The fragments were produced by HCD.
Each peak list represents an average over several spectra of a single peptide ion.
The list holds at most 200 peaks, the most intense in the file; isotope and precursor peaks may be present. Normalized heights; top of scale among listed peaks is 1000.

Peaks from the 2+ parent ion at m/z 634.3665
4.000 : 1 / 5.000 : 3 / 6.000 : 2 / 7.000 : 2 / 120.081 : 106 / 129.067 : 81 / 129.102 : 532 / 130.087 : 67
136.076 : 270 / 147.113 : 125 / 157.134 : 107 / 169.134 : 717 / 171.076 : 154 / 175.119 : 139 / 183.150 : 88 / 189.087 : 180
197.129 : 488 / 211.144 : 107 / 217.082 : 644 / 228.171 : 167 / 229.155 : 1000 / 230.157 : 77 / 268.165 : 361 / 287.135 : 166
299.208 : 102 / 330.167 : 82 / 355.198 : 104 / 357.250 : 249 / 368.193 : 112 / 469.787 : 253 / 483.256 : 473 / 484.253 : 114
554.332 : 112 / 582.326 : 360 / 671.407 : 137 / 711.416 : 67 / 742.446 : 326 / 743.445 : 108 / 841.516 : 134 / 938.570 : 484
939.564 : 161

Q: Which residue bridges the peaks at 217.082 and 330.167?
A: The residue mass of leucine or isoleucine (L/I) is 113.084, which matches the gap of 113.085.

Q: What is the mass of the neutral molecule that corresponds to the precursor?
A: Result 1266.718 Da; calc: (m/z − 1.00728) × 2.

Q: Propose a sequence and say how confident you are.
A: TDIPVASGAVKPL
Reliability: 99%

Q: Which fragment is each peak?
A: 129.067 internal GA | 169.134 internal PV-CO | 189.087 a2 | 197.129 internal PV | 211.144 y2-H2O | 217.082 b2 | 228.171 internal VK | 229.155 y2 | 230.157 y2+i | 268.165 internal PVA | 287.135 internal ASGA | 299.208 internal AVK | 330.167 b3 | 355.198 internal PVAS | 357.250 y3 | 469.787 y10^2 | 483.256 internal PVASGA | 484.253 internal PVASGA+i | 671.407 y7 | 742.446 y8 | 743.445 y8+i | 841.516 y9 | 938.570 y10 | 939.564 y10+i

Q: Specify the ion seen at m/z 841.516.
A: Identity of m/z 841.516: y9 - the last 9 residues (VASGAVKPL), charge 1+.

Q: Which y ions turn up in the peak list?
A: y2, y3, y7, y8, y9 and y10.

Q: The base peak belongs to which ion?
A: The peak at m/z 229.155 is y2: the last 2 residues (PL), charge 1+.

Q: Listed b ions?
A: b2 and b3.